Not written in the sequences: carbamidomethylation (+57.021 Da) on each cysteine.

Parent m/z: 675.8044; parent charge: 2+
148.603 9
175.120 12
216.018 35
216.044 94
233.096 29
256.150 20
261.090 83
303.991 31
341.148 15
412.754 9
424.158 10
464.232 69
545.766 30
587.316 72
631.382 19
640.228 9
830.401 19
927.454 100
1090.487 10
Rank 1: MEYPGADPDTVR
Conf.: highly likely
Modifications: none
Chemical formula: C57H87N15O21S
Mass error: +1.5 ppm
Matched intensity: 65%
Cleavages seen: 5 of 11
Protein: Retinol dehydrogenase 8 (rdh8a, Q6PC70)
Protein's organism: Danio rerio
Observed mass: 1349.594 Da
Order taken from the database: M1-E2, G5-D7, P8-V11
What each peak is:
ion	m/z
y(9)+	927.45
b(2)+	261.09
y(5)+	587.32
y(9)++	464.23
y(10)++	545.77
a(2)+	233.10
y(8)+	830.40
internal PGAD	341.15
y(1)+	175.12
b(3)+	424.16

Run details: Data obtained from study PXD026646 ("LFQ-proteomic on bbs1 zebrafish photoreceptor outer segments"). The material is from Danio rerio. Study of the role of Bbs1/BBSome in zebrafish photoreceptor outer segment protein composition. Outer segments were mechanically isolated and sucrose-gradient enriched from adult (5 month) zygotic bbs1 mutants and wild-type sibling controls (4 pooled samples each) and analysed by label-free quantitative proteomics. The peptides result from digestion with trypsin. Fragmentation by HCD; spectra measured on Q Exactive HF.